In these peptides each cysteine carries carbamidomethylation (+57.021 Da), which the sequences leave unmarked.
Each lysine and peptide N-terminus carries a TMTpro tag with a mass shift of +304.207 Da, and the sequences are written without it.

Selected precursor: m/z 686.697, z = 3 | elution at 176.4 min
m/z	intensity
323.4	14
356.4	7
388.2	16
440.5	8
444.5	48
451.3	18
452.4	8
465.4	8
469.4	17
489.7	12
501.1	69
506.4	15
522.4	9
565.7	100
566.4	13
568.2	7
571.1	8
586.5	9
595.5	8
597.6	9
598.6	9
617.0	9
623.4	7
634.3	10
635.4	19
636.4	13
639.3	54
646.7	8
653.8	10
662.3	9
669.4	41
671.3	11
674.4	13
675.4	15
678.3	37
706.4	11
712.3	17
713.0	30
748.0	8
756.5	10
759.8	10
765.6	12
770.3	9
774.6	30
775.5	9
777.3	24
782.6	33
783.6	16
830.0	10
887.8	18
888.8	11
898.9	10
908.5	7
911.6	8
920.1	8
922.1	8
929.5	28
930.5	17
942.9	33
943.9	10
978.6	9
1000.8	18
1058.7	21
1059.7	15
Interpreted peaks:
b7²⁺ 565.7
b6²⁺ 501.1
b8²⁺ 639.3
b5²⁺ 444.5
y6 782.6
b13²⁺ 942.9
b4 774.6
y7 929.5
b10²⁺ 777.3
y8 1058.7
y5 635.4
b6 1000.8
b5 887.8
y7 isotope 930.5
y6 isotope 783.6
y4 506.4
y8 isotope 1059.7
b5 isotope 888.8
y9²⁺ 586.5
b4 isotope 775.5
y7²⁺ 465.4
Top candidate: NILELIEFFEDDTR - 99%
Modified residues: only the fixed ones
Monoisotopic mass: 2057.0642 Da
Matched intensity: 53%
Bonds covered: 8 of 13
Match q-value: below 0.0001
Protein's organism: Homo sapiens
Residues whose order the peaks leave open: N1-E4, D11-T13

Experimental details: Sample: Homo sapiens. Sample details: strain: Ramos; material: cells. The enzyme used for digestion was trypsin. Ions fragmented via CID. Low-resolution MS/MS; allow 0.5 m/z on fragment masses.